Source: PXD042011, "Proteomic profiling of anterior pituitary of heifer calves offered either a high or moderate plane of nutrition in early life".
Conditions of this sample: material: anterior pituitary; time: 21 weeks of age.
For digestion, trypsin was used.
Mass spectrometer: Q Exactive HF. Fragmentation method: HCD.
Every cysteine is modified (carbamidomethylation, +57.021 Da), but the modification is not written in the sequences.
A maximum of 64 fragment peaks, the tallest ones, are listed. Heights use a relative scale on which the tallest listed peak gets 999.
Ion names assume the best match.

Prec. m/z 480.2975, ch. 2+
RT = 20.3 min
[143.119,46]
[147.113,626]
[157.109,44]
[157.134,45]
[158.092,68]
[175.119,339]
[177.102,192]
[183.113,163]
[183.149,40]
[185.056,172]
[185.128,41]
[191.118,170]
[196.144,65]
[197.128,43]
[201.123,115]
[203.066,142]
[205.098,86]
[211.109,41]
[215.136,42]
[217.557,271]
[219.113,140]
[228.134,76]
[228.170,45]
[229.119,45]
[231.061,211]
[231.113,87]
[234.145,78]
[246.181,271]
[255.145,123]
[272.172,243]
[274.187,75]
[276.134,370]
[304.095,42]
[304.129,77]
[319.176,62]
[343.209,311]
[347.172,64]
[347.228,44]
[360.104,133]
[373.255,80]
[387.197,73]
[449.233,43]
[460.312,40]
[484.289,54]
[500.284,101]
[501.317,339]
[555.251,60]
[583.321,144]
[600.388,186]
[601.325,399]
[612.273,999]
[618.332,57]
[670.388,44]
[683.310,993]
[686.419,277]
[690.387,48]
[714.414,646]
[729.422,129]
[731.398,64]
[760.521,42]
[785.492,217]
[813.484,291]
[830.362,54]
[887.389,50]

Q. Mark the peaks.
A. {"714.414": "b6", "147.113": "y1", "601.325": "b5", "343.209": "y6-NH3 2+", "813.484": "b7", "686.419": "a6", "246.181": "y2", "785.492": "a7", "583.321": "b5-H2O", "500.284": "b4", "387.197": "b3", "228.170": "y2-H2O", "460.312": "y4"}

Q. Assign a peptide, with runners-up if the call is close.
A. RTEITIVK 98%

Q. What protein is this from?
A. Septin 9 (SEPTIN9, A0A3Q1MB56), residues 148 to 155.

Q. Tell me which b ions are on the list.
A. b3, b4, b5, b6 and b7.

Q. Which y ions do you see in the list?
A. y1, y2 and y4.